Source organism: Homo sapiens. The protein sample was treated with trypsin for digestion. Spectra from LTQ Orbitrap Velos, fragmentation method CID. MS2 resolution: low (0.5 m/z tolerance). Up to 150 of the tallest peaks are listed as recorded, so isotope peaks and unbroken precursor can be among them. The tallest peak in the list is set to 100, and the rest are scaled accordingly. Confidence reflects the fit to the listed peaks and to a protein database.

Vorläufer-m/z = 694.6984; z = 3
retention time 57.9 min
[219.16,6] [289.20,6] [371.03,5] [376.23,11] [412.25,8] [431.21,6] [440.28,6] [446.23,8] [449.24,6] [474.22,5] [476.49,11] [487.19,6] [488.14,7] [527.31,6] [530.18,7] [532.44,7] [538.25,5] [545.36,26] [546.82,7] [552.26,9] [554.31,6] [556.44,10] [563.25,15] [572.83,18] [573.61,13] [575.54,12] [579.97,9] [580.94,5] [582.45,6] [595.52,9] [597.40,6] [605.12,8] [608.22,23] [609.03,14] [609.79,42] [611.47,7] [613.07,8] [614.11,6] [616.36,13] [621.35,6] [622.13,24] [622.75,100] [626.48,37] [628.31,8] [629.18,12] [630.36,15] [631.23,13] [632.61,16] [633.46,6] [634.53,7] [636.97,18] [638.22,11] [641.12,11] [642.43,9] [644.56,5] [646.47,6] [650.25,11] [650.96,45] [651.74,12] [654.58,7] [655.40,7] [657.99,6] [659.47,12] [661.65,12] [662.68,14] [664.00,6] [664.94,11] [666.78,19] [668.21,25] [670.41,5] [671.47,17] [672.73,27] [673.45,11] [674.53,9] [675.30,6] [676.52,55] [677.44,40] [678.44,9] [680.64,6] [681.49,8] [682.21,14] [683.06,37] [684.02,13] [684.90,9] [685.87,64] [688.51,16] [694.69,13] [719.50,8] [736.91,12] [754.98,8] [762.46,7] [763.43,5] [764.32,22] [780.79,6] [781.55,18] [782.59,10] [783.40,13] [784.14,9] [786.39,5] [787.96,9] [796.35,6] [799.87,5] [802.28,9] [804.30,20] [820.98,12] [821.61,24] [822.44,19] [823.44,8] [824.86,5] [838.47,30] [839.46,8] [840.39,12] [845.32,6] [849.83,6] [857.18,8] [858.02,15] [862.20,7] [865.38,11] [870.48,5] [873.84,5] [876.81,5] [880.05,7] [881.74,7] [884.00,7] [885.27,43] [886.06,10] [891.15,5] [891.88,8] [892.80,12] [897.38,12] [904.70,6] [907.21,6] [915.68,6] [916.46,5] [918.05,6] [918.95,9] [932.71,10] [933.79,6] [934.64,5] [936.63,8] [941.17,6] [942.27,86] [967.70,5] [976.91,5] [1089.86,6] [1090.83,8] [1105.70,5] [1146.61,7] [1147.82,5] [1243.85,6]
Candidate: not identified
Precursor neutral mass: 2081.073 Da